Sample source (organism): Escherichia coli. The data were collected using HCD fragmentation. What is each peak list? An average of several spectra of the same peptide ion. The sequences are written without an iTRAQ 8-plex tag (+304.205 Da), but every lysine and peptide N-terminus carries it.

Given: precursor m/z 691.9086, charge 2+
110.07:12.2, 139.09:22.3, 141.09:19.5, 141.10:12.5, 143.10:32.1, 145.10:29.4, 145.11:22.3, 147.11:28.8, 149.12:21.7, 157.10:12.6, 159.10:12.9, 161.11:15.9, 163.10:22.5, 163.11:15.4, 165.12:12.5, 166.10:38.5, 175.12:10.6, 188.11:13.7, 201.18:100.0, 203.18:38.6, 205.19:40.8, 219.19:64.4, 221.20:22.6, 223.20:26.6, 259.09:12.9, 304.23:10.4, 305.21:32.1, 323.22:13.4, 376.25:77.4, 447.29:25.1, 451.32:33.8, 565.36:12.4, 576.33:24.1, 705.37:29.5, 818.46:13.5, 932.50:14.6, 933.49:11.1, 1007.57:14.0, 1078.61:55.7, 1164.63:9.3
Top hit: AAEELNK - 99%
Mods: only the fixed ones
Formula: C46[13C]14H103N15[15N]2O19
Calculated mass: 1381.8027 Da
Matched intensity: 28%
Bonds covered: 6 of 6
Protein: Alkyl hydroperoxide reductase subunit F (ahpF, P35340)
Location: 203-209
Organism: Escherichia coli
Residues whose order the peaks leave open: none
Explained peaks:
376.25	b1
451.32	y1
305.21	whole tag
705.37	b4
447.29	b2
576.33	b3
932.50	b6
1007.57	y6
818.46	b5
565.36	y2
933.49	b6+i